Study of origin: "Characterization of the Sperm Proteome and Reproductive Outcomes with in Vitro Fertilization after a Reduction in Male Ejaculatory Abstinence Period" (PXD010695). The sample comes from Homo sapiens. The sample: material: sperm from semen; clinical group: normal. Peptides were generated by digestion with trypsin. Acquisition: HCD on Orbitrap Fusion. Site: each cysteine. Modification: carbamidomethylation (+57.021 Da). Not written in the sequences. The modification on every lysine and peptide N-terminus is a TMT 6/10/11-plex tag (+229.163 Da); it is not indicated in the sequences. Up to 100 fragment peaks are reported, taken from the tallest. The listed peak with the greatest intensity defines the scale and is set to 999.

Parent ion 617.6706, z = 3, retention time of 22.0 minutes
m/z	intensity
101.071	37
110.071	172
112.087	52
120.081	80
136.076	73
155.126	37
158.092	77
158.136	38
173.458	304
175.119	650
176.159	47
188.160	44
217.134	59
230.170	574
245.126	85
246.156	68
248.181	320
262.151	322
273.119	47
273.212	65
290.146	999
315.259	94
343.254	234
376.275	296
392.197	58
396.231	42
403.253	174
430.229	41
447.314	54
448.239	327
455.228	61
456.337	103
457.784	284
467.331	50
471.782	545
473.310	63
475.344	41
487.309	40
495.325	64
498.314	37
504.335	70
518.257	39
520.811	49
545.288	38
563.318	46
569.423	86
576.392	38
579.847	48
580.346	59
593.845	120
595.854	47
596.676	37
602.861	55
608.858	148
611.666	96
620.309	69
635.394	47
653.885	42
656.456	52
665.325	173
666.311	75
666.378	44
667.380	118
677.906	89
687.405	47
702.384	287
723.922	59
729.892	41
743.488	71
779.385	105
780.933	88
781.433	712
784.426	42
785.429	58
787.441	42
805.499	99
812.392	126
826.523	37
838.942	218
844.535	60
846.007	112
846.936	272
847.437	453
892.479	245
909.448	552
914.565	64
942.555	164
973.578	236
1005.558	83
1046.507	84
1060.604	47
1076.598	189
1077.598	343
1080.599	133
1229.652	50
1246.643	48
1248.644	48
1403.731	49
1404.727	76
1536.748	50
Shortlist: {"W[Dioxidation]KHPFFLDDR": 0.90}
Mods: dioxidation on W1
Elemental formula: C82[13C]8H129N19[15N]2O21
Mass error: +1.0 ppm
Share of listed intensity explained: 51%
Bonds covered: 9 of 9
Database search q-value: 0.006
Order not fixed by the main ion series: none
Identified fragments:
mz,ion
175.119,y1
290.146,y2
518.257,y4
665.325,y5
812.392,y6
909.448,y7
455.228,y7++
1046.507,y8
702.384,y9++
448.239,b1
805.499,b2
403.253,b2++
942.555,b3
471.782,b3++
593.845,b5++
667.380,b6++
723.922,b7++
781.433,b8++
838.942,b9++
158.092,y1-NH3
273.119,y2-NH3
914.565,a3
611.666,prec-H2O+++
217.134,internal PF-CO
245.126,internal PF
392.197,internal PFF
467.331,internal KH-CO
495.325,internal KH
620.309,internal PFFLD
110.071,imm H
112.087,imm R-NH3
120.081,imm F
230.170,intact tag